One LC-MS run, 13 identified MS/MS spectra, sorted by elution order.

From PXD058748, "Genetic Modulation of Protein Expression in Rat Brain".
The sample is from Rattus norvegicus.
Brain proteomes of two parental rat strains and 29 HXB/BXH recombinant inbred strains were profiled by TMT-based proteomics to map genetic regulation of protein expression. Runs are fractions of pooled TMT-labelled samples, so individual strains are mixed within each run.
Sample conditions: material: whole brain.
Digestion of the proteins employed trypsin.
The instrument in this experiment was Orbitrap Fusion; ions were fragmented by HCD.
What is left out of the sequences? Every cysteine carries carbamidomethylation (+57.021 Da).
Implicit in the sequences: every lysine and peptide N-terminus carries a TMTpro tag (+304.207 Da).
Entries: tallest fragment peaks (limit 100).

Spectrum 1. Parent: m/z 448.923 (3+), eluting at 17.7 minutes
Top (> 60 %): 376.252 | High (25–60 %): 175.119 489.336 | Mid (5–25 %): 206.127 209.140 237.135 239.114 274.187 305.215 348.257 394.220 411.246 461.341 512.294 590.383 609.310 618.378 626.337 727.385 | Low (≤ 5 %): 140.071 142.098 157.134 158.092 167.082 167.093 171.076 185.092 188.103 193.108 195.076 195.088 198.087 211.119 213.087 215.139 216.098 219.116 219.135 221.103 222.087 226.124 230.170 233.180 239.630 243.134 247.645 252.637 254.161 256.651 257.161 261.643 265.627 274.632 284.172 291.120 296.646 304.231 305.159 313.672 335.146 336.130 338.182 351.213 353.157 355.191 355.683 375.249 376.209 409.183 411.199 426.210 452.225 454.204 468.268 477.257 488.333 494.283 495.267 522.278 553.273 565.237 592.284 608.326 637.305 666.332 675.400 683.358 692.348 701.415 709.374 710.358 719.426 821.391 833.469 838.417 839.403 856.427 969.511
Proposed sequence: ALETNTHVR
Match confidence: 99%
Protein's organism: Rattus norvegicus
Measured neutral mass: 1343.747 Da
Fragment ions:
158.092,y1-NH3
175.119,y1
188.103,TN-CO internal
198.087,TN-H2O internal
206.127,y3++
209.140,HV-CO internal
211.119,TH-CO internal
216.098,TN internal
221.103,TH-H2O internal
237.135,HV internal
239.114,TH internal
243.134,y6+++
247.645,y4-H2O++
256.651,y4++
257.161,y2-NH3
274.187,y2
305.159,y5-NH3++
305.215,whole tag
313.672,y5++
335.146,NTH-H2O internal
338.182,THV internal
348.257,a1
353.157,NTH internal
355.191,y6-H2O++
355.683,y6-NH3++
376.252,b1
394.220,y3-NH3
411.246,y3
452.225,NTHV internal
454.204,TNTH internal
461.341,a2
489.336,b2
494.283,y4-H2O
495.267,y4-NH3
512.294,y4
590.383,a3
608.326,y5-H2O
609.310,y5-NH3
618.378,b3
626.337,y5
701.415,b4-H2O
709.374,y6-H2O
710.358,y6-NH3
719.426,b4
727.385,y6
833.469,b5
838.417,y7-H2O
839.403,y7-NH3
856.427,y7
969.511,y8

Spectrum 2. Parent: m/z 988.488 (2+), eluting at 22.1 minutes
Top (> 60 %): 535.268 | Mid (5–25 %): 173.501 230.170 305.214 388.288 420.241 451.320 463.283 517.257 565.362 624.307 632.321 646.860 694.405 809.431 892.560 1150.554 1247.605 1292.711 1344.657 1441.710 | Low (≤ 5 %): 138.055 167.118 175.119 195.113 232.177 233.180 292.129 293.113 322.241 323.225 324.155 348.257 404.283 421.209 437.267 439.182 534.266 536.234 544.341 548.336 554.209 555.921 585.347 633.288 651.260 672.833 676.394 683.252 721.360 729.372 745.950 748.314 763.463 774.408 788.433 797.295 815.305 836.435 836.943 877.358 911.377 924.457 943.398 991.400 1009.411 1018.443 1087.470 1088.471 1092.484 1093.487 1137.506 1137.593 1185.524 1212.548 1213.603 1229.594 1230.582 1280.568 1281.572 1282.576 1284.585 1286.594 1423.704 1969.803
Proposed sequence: DDPPPPEDDENK
Match confidence: 99%
Measured neutral mass: 1974.961 Da
Fragment ions:
167.118,PP-CO internal
195.113,PP internal
305.214,whole tag
324.155,PPE internal
420.241,b1
421.209,PPPE internal
439.182,PPED internal
451.320,y1
517.257,b2-H2O
535.268,b2
536.234,PPPED internal
548.336,y2-NH3
554.209,PPEDD internal
565.362,y2
624.307,y8++
632.321,b3
633.288,PPPPED internal
651.260,PPPEDD internal
672.833,y9++
676.394,y3-H2O
683.252,PPEDDE internal
694.405,y3
721.360,y10++
729.372,b4
809.431,y4
924.457,y5
1150.554,y7
1229.594,y8-H2O
1230.582,y8-NH3
1247.605,y8
1282.576,b9
1344.657,y9
1423.704,y10-H2O
1441.710,y10

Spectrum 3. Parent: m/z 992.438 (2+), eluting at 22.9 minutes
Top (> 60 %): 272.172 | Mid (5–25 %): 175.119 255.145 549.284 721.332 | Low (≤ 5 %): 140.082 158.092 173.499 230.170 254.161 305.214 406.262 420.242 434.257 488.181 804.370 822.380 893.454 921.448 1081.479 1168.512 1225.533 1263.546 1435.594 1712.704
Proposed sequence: EDGDTVCSGPGMSDPR
Match confidence: 99%
Protein's organism: Rattus norvegicus
Measured neutral mass: 1982.861 Da
Fragment ions:
158.092,y1-NH3
175.119,y1
254.161,y2-H2O
255.145,y2-NH3
272.172,y2
305.214,whole tag
406.262,a1
434.257,b1
488.181,PGMSD internal
549.284,b2
721.332,b4
804.370,b5-H2O
822.380,b5
893.454,a6
921.448,b6
1081.479,b7
1168.512,b8
1225.533,b9
1263.546,y12
1435.594,y14
1712.704,b14

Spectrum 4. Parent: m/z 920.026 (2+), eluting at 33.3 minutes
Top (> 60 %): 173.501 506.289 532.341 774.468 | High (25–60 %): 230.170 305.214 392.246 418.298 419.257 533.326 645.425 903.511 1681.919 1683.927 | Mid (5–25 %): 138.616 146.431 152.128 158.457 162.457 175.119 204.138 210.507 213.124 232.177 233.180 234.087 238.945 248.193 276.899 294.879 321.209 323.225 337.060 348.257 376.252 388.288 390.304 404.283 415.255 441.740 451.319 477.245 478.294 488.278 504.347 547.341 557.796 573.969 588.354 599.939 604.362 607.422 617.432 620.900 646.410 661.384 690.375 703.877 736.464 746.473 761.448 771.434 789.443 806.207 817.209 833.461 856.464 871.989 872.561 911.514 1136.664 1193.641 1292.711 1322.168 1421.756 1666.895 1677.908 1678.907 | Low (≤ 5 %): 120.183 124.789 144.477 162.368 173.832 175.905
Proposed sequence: LEVQAEEERK
Match confidence: 99%
Protein's organism: Rattus norvegicus
Measured neutral mass: 1838.037 Da
Fragment ions:
305.214,whole tag
390.304,a1
418.298,b1
451.319,y1
547.341,b2
607.422,y2
646.410,b3
736.464,y3
746.473,a4
774.468,b4
911.514,precursor-NH3++
1193.641,y7
1292.711,y8
1421.756,y9

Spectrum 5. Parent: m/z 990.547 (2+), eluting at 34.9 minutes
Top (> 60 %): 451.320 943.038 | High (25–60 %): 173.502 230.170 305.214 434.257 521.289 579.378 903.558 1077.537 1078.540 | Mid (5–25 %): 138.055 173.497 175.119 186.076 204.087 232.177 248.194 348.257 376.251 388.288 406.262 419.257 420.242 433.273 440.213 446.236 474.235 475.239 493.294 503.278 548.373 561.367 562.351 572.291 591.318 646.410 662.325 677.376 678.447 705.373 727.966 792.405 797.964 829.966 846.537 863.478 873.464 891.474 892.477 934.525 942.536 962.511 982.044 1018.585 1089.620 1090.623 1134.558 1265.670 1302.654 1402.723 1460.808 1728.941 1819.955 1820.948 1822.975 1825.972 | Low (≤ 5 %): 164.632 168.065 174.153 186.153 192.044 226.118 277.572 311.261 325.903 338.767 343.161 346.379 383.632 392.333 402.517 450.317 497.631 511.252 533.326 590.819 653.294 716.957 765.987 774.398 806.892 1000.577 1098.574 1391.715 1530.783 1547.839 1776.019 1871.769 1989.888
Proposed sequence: ESPSSVADGPAVQK
Match confidence: 99%
Measured neutral mass: 1979.079 Da
Fragment ions:
226.118,GPA internal
305.214,whole tag
343.161,VADG internal
406.262,a1
434.257,b1
451.320,y1
493.294,a2
503.278,b2-H2O
521.289,b2
561.367,y2-H2O
562.351,y2-NH3
579.378,y2
677.376,a4
678.447,y3
705.373,b4
774.398,b5-H2O
792.405,b5
846.537,y5
863.478,a6
873.464,b6-H2O
891.474,b6
903.558,y6
962.511,b7
982.044,precursor-NH3++
1000.577,y7-H2O
1018.585,y7
1077.537,b8
1078.540,b8 M+1
1089.620,y8
1134.558,b9
1302.654,b11

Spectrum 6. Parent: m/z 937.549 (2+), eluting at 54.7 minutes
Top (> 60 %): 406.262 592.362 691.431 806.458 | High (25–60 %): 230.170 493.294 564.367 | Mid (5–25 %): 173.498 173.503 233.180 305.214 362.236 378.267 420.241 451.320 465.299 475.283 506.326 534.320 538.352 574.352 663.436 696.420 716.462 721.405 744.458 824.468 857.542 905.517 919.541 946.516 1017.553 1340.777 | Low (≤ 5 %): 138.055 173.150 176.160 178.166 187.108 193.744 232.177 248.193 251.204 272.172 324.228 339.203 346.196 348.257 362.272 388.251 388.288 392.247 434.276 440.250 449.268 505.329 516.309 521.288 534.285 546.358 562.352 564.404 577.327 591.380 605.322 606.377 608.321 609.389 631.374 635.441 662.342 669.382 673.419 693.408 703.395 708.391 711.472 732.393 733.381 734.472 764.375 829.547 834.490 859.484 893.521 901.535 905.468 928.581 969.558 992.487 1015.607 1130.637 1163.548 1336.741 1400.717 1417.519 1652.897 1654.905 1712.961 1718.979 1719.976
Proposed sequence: TQPLIASYSASK
Match confidence: 99%
Measured neutral mass: 1873.083 Da
Fragment ions:
305.214,whole tag
324.228,PLI internal
339.203,QPL internal
378.267,a1
406.262,b1
451.320,y1
506.326,a2
516.309,b2-H2O
534.320,b2
538.352,y2
591.380,y3-H2O
592.362,y3-NH3
609.389,y3
631.374,b3
696.420,y4
716.462,a4
744.458,b4
829.547,a5
857.542,b5
859.484,y5
928.581,b6
946.516,y6
1015.607,b7
1017.553,y7
1130.637,y8
1336.741,b10
1340.777,y10
Looks chimeric with: DNAGAATEEFIK [z=2] - b2 534.285, y2 564.404, b3 605.322, b4 662.342, y3 711.472, b5 733.381, b7 905.468, y5 969.558, b9 1163.548

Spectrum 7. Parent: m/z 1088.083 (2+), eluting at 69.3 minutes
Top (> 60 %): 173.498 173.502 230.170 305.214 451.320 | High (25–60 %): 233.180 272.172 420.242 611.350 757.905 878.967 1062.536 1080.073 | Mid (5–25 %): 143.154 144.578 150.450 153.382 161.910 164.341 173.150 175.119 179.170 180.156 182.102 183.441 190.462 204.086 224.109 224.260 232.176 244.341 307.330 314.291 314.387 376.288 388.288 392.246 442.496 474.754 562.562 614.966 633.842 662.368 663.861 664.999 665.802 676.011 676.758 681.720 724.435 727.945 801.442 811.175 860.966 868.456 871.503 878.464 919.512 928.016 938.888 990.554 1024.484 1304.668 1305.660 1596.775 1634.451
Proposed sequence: DIEREDIEFICK
Match confidence: 99%
Protein's organism: Rattus norvegicus
Measured neutral mass: 2174.151 Da
Fragment ions:
305.214,whole tag
392.246,a1
420.242,b1
451.320,y1
611.350,y2
662.368,b3
724.435,y3
801.442,b4-NH3
871.503,y4
878.464,y11++
1062.536,b6
1304.668,b8

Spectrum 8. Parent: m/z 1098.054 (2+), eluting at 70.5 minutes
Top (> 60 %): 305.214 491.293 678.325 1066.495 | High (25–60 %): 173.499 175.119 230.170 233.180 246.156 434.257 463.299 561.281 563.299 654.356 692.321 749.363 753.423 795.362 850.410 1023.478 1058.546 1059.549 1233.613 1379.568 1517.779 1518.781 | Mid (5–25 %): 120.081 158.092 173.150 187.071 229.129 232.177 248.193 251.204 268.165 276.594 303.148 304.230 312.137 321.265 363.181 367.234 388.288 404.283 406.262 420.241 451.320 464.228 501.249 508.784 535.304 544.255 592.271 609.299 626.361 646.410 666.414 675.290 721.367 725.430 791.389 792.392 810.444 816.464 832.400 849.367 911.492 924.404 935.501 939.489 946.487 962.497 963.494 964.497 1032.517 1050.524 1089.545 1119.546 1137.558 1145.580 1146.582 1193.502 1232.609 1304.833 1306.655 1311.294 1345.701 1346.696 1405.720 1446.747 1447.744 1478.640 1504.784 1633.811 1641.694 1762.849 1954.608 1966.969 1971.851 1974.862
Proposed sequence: EEDATLSSPAVVMPTMGR
Match confidence: 99%
Protein's organism: Rattus norvegicus
Measured neutral mass: 2194.093 Da
Fragment ions:
158.092,y1-NH3
175.119,y1
268.165,PAV internal
305.214,whole tag
363.181,y3
367.234,PAVV internal
406.262,a1
434.257,b1
464.228,y4
535.304,a2
544.255,y5-NH3
561.281,y5
563.299,b2
675.290,y6-NH3
678.325,b3
692.321,y6
721.367,a4
749.363,b4
791.389,y7
832.400,b5-H2O
850.410,b5
935.501,a6
963.494,b6
964.497,b6 M+1
1032.517,b7-H2O
1050.524,b7
1058.546,y10
1059.549,y10 M+1
1089.545,precursor-NH3++
1119.546,b8-H2O
1137.558,b8
1145.580,y11
1232.609,y12
1345.701,y13
1346.696,y13 M+1
1446.747,y14
1517.779,y15

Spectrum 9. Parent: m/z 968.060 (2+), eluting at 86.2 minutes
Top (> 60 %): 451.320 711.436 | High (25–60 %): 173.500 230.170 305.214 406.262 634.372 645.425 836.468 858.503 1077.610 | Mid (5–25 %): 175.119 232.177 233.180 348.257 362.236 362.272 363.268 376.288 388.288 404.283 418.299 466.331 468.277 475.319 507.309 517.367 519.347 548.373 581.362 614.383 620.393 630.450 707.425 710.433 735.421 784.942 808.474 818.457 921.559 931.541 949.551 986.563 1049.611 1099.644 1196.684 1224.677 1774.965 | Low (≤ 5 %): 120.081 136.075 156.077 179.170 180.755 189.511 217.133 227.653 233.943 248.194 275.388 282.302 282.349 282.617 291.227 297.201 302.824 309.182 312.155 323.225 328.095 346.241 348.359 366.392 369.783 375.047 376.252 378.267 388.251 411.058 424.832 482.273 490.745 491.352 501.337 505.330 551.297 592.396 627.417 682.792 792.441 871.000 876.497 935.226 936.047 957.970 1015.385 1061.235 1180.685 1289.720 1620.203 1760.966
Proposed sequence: TLDTTLQFPYK
Match confidence: 99%
Measured neutral mass: 1934.105 Da
Fragment ions:
120.081,immonium F
136.075,immonium Y
305.214,whole tag
378.267,a1
406.262,b1
451.320,y1
491.352,a2
501.337,b2-H2O
519.347,b2
614.383,y2
634.372,b3
707.425,a4
711.436,y3
735.421,b4
808.474,a5
818.457,b5-H2O
836.468,b5
858.503,y4
921.559,a6
931.541,b6-H2O
949.551,b6
986.563,y5
1049.611,a7
1077.610,b7
1099.644,y6
1196.684,a8
1224.677,b8

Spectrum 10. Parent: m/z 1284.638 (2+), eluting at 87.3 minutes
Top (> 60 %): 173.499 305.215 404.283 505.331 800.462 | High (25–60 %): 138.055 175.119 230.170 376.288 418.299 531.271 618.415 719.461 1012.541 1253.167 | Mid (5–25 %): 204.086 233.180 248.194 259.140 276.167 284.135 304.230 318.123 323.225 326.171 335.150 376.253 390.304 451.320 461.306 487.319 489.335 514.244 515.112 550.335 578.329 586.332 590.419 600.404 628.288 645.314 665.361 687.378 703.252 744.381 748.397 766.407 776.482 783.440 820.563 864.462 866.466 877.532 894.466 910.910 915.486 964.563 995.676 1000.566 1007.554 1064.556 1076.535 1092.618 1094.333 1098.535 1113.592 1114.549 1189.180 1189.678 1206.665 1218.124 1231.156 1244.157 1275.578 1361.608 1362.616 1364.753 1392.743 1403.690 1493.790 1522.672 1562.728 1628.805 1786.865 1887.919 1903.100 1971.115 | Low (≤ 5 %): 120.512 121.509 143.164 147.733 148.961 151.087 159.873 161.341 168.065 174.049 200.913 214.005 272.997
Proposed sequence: LCSTQLSLSCPLCVNPVCR
Match confidence: 99%
Protein's organism: Rattus norvegicus
Measured neutral mass: 2567.261 Da
Fragment ions:
175.119,y1
305.215,whole tag
318.123,y2-NH3
335.150,y2
390.304,a1
418.299,b1
514.244,y4-NH3
531.271,y4
550.335,a2
578.329,b2
628.288,y5-NH3
645.314,y5
665.361,b3
744.381,y6
748.397,b4-H2O
766.407,b4
866.466,a5
894.466,b5
1007.554,b6
1114.549,y9
1361.608,y11
1362.616,y11 M+1

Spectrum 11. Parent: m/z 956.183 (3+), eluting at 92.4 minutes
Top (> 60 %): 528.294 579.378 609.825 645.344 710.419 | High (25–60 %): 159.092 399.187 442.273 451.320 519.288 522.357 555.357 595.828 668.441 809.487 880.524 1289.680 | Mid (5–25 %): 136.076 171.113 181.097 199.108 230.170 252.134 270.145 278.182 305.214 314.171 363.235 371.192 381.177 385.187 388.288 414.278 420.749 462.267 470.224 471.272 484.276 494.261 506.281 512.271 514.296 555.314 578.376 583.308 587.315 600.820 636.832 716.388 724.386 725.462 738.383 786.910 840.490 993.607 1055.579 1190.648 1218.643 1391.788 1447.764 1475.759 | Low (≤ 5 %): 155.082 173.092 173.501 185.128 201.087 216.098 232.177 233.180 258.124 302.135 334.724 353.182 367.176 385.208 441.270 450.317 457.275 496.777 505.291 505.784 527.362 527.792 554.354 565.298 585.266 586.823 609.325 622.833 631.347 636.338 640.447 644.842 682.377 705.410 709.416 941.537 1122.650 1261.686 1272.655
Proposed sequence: HLLGDTNYAWPTAEIAVMGAK
Match confidence: 99%
Protein's organism: Rattus norvegicus
Measured neutral mass: 2865.527 Da
Fragment ions:
136.076,immonium Y
155.082,TA-H2O internal
159.092,immonium W
171.113,LG internal
173.092,TA internal
181.097,PT-H2O internal
185.128,IA internal
199.108,PT internal
201.087,AE internal
216.098,TN internal
252.134,PTA-H2O internal
258.124,AW internal
270.145,PTA internal
278.182,b2++
302.135,TAE internal
305.214,whole tag
314.171,AEI internal
334.724,b3++
363.235,b4++
367.176,WPT-H2O internal
385.187,WPT internal
385.208,AEIA internal
399.187,PTAE internal
414.278,a1
420.749,b5++
442.273,b1
451.320,y1
462.267,b6-H2O++
471.272,b6++
512.271,PTAEI internal
519.288,b7-H2O++
522.357,y2
527.362,a2
528.294,b7++
555.357,b2
579.378,y3
583.308,PTAEIA internal
600.820,b8-H2O++
609.825,b8++
636.338,b9-H2O++
636.832,b9-NH3++
640.447,a3
645.344,b9++
668.441,b3
710.419,y4
725.462,b4
738.383,b10++
786.910,b11++
809.487,y5
840.490,b5
880.524,y6
941.537,b6
993.607,y7
1055.579,b7
1122.650,y8
1190.648,a8
1218.643,b8
1261.686,a9
1272.655,b9-NH3
1289.680,b9
1391.788,y11
1447.764,a10
1475.759,b10

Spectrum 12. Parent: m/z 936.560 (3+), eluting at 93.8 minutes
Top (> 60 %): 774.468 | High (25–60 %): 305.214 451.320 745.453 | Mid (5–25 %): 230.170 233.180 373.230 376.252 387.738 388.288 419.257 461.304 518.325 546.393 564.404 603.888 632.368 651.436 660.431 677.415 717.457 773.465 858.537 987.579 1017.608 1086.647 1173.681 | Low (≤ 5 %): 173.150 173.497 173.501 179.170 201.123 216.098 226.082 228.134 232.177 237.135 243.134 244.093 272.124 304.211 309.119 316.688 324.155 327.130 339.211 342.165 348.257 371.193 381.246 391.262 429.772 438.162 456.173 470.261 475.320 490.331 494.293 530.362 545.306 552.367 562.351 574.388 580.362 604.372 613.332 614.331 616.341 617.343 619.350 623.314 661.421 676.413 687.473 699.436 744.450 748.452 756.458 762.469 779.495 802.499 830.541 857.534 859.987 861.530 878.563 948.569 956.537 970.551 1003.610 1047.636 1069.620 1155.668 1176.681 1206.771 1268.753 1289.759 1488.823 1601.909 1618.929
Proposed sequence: NVNLIEVSLSDLKPPEK
Match confidence: 99%
Protein's organism: Rattus norvegicus
Measured neutral mass: 2806.658 Da
Fragment ions:
201.123,SL internal
228.134,NL internal
243.134,IE internal
305.214,whole tag
324.155,PPE internal
339.211,y3++
387.738,y4++
391.262,a1
419.257,b1
451.320,y1
470.261,NLIE internal
490.331,a2
518.325,b2
530.362,KP internal
546.393,LK internal
562.351,y2-H2O
580.362,y2
603.888,y5++
604.372,a3
632.368,b3
660.431,y6++
661.421,DLK internal
677.415,y3
717.457,a4
745.453,b4
748.452,SDLK internal
756.458,y4-H2O
774.468,y4
830.541,a5
858.537,b5
970.551,b6-NH3
987.579,b6
1017.608,b13++
1069.620,b7-NH3
1086.647,b7
1155.668,b8-H2O
1173.681,b8
1206.771,y5
1268.753,b9-H2O
1488.823,b11
1601.909,b12

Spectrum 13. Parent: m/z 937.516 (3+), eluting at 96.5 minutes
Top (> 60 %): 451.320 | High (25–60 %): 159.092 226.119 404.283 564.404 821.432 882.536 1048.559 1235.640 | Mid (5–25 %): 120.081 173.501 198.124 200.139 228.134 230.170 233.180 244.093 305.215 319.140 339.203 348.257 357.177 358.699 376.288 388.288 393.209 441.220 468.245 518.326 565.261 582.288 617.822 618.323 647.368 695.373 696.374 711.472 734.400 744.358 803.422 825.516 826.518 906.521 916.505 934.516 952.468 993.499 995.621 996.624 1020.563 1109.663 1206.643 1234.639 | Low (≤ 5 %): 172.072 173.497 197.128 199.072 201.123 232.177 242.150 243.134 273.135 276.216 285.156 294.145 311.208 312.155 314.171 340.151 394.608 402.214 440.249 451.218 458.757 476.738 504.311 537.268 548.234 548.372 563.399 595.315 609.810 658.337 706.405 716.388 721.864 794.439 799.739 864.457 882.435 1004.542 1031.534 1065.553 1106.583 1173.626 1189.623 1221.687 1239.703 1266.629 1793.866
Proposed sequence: VNESSLNWPQLENIGNFIK
Match confidence: 99%
Measured neutral mass: 2809.526 Da
Fragment ions:
120.081,immonium F
159.092,immonium W
172.072,GN internal
198.124,PQ-CO internal
200.139,LN-CO internal
201.123,SL internal
226.119,PQ internal
228.134,LN internal
242.150,QL internal
243.134,LE internal
244.093,NE internal
285.156,NIG internal
305.215,whole tag
319.140,GNF internal
339.203,PQL internal
357.177,LEN internal
376.288,a1
404.283,b1
451.320,y1
468.245,PQLE internal
518.326,b2
564.404,y2
582.288,PQLEN internal
647.368,b3
695.373,PQLENI internal
706.405,a4
711.472,y3
716.388,b4-H2O
734.400,b4
803.422,b5-H2O
821.432,b5
825.516,y4
826.518,y4 M+1
882.536,y5
906.521,a6
916.505,b6-H2O
934.516,b6
995.621,y6
996.624,y6 M+1
1020.563,a7
1031.534,b7-NH3
1048.559,b7
1109.663,y7
1206.643,a8
1221.687,y8-NH3
1234.639,b8
1235.640,b8 M+1